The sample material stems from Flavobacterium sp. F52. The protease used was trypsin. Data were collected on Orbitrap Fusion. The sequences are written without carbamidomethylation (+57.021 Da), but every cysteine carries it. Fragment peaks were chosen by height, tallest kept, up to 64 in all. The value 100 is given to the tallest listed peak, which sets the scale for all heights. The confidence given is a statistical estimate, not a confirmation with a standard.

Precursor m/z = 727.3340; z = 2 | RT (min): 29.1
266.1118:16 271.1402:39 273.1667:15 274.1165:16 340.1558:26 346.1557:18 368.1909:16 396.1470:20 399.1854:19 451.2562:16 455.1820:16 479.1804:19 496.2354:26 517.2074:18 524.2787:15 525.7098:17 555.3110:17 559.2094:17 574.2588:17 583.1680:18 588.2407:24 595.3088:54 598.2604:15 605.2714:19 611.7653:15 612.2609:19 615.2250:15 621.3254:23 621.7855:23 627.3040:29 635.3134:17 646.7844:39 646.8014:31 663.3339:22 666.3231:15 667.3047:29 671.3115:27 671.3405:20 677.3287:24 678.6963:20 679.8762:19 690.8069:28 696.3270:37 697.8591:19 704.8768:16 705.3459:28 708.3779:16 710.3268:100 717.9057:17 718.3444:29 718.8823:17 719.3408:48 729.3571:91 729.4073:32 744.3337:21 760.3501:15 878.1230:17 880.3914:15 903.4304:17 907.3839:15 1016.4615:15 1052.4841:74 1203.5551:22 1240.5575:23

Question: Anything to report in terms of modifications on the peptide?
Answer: No modification to report.

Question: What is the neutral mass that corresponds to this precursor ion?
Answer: In daltons, 1452.653, from (m/z − 1.00728) × 2.

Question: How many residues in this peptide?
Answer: Residues: 14.

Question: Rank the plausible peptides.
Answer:
1) GGVGMDNIDVDYAK (99%)

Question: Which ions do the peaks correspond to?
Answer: 710.3268 [y6], 1052.4841 [y9], 595.3088 [y5], 271.1402 [b4], 496.2354 [y4], 1240.5575 [y11], 744.3337 [b8], 612.2609 [y11-NH3²⁺], 517.2074 [b6], 611.7653 [y11-H2O²⁺]

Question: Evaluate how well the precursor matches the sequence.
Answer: The expected m/z is 727.3350, making the error -1.4 ppm.